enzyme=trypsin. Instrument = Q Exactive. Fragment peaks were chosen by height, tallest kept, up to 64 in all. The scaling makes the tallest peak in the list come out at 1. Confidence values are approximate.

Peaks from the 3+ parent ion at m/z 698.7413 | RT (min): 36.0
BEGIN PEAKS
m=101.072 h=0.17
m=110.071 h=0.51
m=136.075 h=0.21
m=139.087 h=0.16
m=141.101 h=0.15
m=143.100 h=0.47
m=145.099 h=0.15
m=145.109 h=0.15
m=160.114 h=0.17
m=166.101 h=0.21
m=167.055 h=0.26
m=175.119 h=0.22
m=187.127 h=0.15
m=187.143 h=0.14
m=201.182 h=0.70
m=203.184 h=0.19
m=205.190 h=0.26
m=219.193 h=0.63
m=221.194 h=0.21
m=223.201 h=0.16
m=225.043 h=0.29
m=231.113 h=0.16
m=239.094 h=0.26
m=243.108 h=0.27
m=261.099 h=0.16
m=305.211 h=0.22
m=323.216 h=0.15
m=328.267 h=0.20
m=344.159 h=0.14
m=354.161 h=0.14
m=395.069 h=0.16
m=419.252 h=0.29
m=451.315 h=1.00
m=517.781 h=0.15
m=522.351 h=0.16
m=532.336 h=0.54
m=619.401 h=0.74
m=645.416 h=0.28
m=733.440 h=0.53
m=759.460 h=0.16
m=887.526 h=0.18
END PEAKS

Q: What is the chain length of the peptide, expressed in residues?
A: A total of 13 residues.

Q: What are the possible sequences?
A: [iTRAQ8plex]-NLINQM[Oxidation]LTINPAK[iTRAQ8plex]
P(correct): 0.99
Competing matches: none in contention

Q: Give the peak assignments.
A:
y1 451.32
y3 619.40
b2 532.34
y4 733.44
b1 419.25
b3 645.42
intact tag 305.21
b5 887.53
immonium Q 101.07
b4 759.46
y2 522.35